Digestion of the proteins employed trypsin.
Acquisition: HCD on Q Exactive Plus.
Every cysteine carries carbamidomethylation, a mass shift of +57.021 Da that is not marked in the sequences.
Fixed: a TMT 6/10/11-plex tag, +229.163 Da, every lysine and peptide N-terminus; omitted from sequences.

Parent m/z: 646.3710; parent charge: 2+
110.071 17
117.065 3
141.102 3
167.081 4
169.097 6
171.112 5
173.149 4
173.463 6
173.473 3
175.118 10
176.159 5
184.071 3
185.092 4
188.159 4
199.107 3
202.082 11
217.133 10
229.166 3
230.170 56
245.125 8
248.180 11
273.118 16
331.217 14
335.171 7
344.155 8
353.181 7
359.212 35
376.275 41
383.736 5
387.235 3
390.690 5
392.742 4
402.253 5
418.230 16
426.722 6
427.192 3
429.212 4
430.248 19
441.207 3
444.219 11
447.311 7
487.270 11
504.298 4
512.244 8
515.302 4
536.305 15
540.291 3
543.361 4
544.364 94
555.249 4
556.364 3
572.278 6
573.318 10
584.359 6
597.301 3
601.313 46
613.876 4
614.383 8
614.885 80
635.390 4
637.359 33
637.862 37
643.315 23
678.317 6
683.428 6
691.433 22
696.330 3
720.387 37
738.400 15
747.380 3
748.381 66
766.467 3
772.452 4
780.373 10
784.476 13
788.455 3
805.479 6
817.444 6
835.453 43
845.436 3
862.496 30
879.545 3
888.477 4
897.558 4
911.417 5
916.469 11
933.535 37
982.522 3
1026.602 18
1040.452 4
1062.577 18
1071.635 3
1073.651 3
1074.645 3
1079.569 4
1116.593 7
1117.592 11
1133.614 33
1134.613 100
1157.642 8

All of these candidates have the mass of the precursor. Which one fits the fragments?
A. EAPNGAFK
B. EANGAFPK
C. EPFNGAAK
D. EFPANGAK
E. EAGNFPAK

Option E, EAGNFPAK. Per candidate, the matched b and y ions number 6 for A, 8 for B, 6 for C, 6 for D and 14 for E.

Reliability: 0.99
Fragment annotation:
- whole tag, 230.170
- a1, 331.217
- b1, 359.212
- y1, 376.275
- a2, 402.253
- b2, 430.248
- y2, 447.311
- b3, 487.270
- y3, 544.364
- a4, 573.318
- b4, 601.313
- parent-NH3++, 637.862
- y4, 691.433
- a5, 720.387
- b5, 748.381
- y5-NH3, 788.455
- y5, 805.479
- a6, 817.444
- b6, 845.436
- y6, 862.496
- a7, 888.477
- b7, 916.469
- y7, 933.535